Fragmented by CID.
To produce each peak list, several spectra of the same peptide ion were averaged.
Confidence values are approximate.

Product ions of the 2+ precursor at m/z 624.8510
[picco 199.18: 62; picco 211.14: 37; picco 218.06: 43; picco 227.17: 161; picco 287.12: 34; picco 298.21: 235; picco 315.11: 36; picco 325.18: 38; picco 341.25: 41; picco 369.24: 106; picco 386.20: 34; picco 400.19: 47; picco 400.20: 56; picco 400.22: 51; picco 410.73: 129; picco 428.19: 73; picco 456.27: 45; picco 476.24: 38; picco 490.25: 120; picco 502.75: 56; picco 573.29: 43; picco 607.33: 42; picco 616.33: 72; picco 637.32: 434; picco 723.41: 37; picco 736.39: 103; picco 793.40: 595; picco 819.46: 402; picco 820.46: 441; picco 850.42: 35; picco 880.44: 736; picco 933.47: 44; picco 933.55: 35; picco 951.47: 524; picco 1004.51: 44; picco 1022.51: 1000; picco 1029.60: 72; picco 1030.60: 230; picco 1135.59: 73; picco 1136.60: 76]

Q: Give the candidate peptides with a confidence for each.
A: LLAASGVFTVDR
Match probability: 99%

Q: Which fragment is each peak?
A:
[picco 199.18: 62 [a2]; picco 211.14: 37 [unknown]; picco 218.06: 43 [unknown]; picco 227.17: 161 [b2]; picco 287.12: 34 [unknown]; picco 298.21: 235 [b3]; picco 315.11: 36 [unknown]; picco 325.18: 38 [unknown]; picco 341.25: 41 [a4]; picco 369.24: 106 [b4]; picco 386.20: 34 [unknown]; picco 400.19: 47 [unknown]; picco 400.20: 56 [unknown]; picco 400.22: 51 [unknown]; picco 410.73: 129 [unknown]; picco 428.19: 73 [unknown]; picco 456.27: 45 [b5]; picco 476.24: 38 [y9^2]; picco 490.25: 120 [y4]; picco 502.75: 56 [y10-H2O^2]; picco 573.29: 43 [unknown]; picco 607.33: 42 [unknown]; picco 616.33: 72 [precursor-NH3^2]; picco 637.32: 434 [y5]; picco 723.41: 37 [unknown]; picco 736.39: 103 [y6]; picco 793.40: 595 [y7]; picco 819.46: 402 [unknown]; picco 820.46: 441 [unknown]; picco 850.42: 35 [unknown]; picco 880.44: 736 [y8]; picco 933.47: 44 [y9-H2O]; picco 933.55: 35 [unknown]; picco 951.47: 524 [y9]; picco 1004.51: 44 [y10-H2O]; picco 1022.51: 1000 [y10]; picco 1029.60: 72 [unknown]; picco 1030.60: 230 [unknown]; picco 1135.59: 73 [y11]; picco 1136.60: 76 [y11 13C]]

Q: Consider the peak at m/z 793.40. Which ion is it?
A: m/z 793.40 is y7: the last 7 residues (GVFTVDR), charge 1+.